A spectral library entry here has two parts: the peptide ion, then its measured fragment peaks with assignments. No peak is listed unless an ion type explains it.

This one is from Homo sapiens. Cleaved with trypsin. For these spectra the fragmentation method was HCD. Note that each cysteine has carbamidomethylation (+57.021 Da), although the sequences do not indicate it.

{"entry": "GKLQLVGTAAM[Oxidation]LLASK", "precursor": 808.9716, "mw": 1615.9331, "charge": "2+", "peak_list": [
  {"mz": 129.102, "intensity": 2828, "ion": "y1-H2O"},
  {"mz": 147.113, "intensity": 947, "ion": "y1"},
  {"mz": 185.129, "intensity": 1153, "ion": "internal LA"},
  {"mz": 186.124, "intensity": 3339, "ion": "b2"},
  {"mz": 234.145, "intensity": 1983, "ion": "y2"},
  {"mz": 242.150, "intensity": 2835, "ion": "internal LQ"},
  {"mz": 281.198, "intensity": 3390, "ion": "b3-H2O"},
  {"mz": 298.211, "intensity": 924, "ion": "internal LLA"},
  {"mz": 299.208, "intensity": 2733, "ion": "b3"},
  {"mz": 305.182, "intensity": 2701, "ion": "y3"},
  {"mz": 355.234, "intensity": 1899, "ion": "internal LQL"},
  {"mz": 410.239, "intensity": 2056, "ion": "b4-NH3"},
  {"mz": 418.266, "intensity": 1473, "ion": "y4"},
  {"mz": 427.265, "intensity": 1630, "ion": "b4"},
  {"mz": 523.327, "intensity": 1579, "ion": "b5-NH3"},
  {"mz": 540.351, "intensity": 3336, "ion": "b5"},
  {"mz": 611.425, "intensity": 1578, "ion": "a6"},
  {"mz": 622.394, "intensity": 1404, "ion": "b6-NH3"},
  {"mz": 639.419, "intensity": 4523, "ion": "b6"},
  {"mz": 749.420, "intensity": 1375, "ion": "y7"},
  {"mz": 776.974, "intensity": 6293, "ion": "parent-CH4SO^2"},
  {"mz": 820.457, "intensity": 1356, "ion": "y8"},
  {"mz": 914.529, "intensity": 4588, "ion": "y10-CH4SO"},
  {"mz": 921.510, "intensity": 1099, "ion": "y9"},
  {"mz": 978.529, "intensity": 10000, "ion": "y10"},
  {"mz": 1013.598, "intensity": 2725, "ion": "y11-CH4SO"},
  {"mz": 1077.598, "intensity": 8019, "ion": "y11"},
  {"mz": 1126.685, "intensity": 1527, "ion": "y12-CH4SO"},
  {"mz": 1312.756, "intensity": 887, "ion": "b13"},
  {"mz": 1318.738, "intensity": 1399, "ion": "y13"}
]}
Estimated probability: 0.99

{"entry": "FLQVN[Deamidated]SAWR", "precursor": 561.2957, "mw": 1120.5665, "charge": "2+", "peak_list": [
  {"mz": 120.082, "intensity": 5693, "ion": "immonium F"},
  {"mz": 175.120, "intensity": 950, "ion": "y1"},
  {"mz": 233.167, "intensity": 7812, "ion": "a2"},
  {"mz": 261.160, "intensity": 1265, "ion": "b2"},
  {"mz": 344.176, "intensity": 1152, "ion": "y2-NH3"},
  {"mz": 361.196, "intensity": 945, "ion": "y2"},
  {"mz": 422.210, "intensity": 2805, "ion": "y7-H2O^2"},
  {"mz": 519.271, "intensity": 4810, "ion": "y4"},
  {"mz": 634.298, "intensity": 5068, "ion": "y5"},
  {"mz": 733.363, "intensity": 7349, "ion": "y6"},
  {"mz": 843.409, "intensity": 867, "ion": "y7-H2O"},
  {"mz": 844.404, "intensity": 3096, "ion": "y7-NH3"},
  {"mz": 861.426, "intensity": 10000, "ion": "y7"}
]}
Estimated probability: 0.99